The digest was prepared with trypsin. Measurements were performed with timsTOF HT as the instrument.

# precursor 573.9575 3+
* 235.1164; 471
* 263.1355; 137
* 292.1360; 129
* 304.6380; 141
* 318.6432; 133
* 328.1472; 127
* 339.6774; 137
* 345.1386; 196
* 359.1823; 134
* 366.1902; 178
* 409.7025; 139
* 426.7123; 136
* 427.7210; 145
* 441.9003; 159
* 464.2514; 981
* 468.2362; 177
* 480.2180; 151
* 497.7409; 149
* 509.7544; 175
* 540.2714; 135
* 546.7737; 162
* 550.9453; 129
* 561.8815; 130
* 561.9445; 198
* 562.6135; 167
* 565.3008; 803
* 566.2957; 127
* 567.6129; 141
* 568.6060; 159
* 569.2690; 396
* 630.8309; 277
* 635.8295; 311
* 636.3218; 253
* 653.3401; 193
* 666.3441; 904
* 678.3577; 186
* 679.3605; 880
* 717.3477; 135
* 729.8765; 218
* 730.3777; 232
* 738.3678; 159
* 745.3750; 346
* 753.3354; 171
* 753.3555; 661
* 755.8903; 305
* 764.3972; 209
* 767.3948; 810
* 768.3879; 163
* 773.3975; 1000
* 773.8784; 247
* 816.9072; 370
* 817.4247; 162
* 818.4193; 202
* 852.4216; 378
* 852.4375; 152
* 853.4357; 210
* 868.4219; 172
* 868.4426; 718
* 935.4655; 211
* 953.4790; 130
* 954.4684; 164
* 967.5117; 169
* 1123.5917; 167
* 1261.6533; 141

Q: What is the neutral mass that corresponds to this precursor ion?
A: The neutral mass is 1718.851 Da, from (m/z − 1.00728) × 3.

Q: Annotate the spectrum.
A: 464.2514 [y4]; 565.3008 [y5]; 666.3441 [y6]; 767.3948 [y7]; 868.4426 [y8]; 967.5117 [y9]; 1123.5917 [y11]; 630.8309 [y12 2+]; 679.3605 [y13 2+]; 729.8765 [y14 2+]; 773.3975 [y15 2+]; 816.9072 [y16 2+]; 753.3555 [b8]; 852.4216 [b9]; 426.7123 [b9 2+]; 953.4790 [b10]; 764.3972 [y15-H2O 2+]; 345.1386 [b4-H2O]; 318.6432 [b7-H2O 2+]; 935.4655 [b10-H2O]; 468.2362 [b10-H2O 2+]; 730.3777 [y14 2+ M+1]

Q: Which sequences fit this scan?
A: SSSTPHGVVTTTTPYGK - 99%

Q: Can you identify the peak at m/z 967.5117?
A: mz=967.5117; ion=y9; description=the last 9 residues (VTTTTPYGK), charge 1+

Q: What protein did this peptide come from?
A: Pyruvate synthase subunit PorB (NEF87_002422, A0ABY6HTD5), residues 146 to 162.